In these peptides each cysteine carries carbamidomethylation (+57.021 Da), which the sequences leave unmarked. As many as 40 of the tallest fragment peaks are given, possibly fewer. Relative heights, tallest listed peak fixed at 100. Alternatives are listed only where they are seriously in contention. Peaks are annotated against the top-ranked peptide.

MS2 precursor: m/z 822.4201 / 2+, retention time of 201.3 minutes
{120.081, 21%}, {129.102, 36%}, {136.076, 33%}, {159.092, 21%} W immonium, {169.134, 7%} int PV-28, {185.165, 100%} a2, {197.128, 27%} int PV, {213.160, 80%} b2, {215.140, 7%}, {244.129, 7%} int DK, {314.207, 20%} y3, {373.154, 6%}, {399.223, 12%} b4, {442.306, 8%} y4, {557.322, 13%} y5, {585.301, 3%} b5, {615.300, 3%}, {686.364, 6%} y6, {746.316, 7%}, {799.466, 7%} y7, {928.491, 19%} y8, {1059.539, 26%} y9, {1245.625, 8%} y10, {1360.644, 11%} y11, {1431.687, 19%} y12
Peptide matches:
* VLADWMELEDKPVV, probability 99%
Molecular formula: C75H118N16O23S; Monoisotopic mass: 1642.8276 Da; Mass error: -1.2 ppm; Matched intensity: 78%; Cleavages seen: 10 of 13; From protein: Probable GTP-binding protein EngB (engB, Q88RK5); Position in protein: 197-210; Order taken from the database: V1-L2, P12-V14

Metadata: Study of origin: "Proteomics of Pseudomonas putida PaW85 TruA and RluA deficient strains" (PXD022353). Sample organism: Pseudomonas putida KT2440. Conditions of this sample: strain: PaW85 (KT2440 isogenic); material: whole cells; genotype: rluA deletion; medium: M9 glucose + casamino acids; time: mid-log phase. The peptides result from digestion with trypsin. The spectra were recorded on LTQ Orbitrap XL.